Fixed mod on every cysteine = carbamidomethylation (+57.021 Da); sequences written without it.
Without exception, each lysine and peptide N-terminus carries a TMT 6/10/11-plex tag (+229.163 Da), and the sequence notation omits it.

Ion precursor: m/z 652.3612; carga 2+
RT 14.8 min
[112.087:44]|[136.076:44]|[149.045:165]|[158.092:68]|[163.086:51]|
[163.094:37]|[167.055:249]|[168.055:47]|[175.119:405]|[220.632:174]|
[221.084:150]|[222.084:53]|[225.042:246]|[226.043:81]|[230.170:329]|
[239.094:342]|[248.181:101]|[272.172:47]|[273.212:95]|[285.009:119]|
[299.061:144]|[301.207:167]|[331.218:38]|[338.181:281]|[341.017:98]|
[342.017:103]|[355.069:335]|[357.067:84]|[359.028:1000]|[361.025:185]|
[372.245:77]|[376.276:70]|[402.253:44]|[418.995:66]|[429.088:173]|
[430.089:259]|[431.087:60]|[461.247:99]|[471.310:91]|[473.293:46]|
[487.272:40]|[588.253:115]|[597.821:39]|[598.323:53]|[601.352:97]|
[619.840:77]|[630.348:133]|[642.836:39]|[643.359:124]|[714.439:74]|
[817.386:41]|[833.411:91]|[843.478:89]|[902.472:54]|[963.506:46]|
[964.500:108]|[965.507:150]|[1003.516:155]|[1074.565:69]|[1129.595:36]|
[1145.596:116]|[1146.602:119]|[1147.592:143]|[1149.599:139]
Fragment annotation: 175.119 [y1], 461.247 [y4], 902.472 [y8], 1003.516 [y9], 301.207 [b1], 402.253 [b2], 473.293 [b3], 601.352 [b4], 714.439 [b5], 843.478 [b6], 1129.595 [b9], 158.092 [y1-NH3], 273.212 [a1], 643.359 [precursor-H2O 2+], 112.087 [R-NH3 immonium], 230.170 [cleaved tag]
Candidate: ATAQLENTAR - 99%
PTMs: only the fixed ones
Theoretical neutral mass: 1302.7095 Da
Mass error: -1.2 ppm
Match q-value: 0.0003
From protein: Large ribosomal subunit protein uL29 (rpmC, A0A6P1ZGC1)
Residues: 33-42
Protein's organism: Oceanidesulfovibrio marinus
Order not fixed by the main ion series: N7-A9

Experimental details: The origin of the sample is Oceanidesulfovibrio marinus. The sample: run type: fraction series; strain: CS1; material: cells. The digesting enzyme was trypsin. The instrument in this experiment was Q Exactive Plus; ions were fragmented by HCD.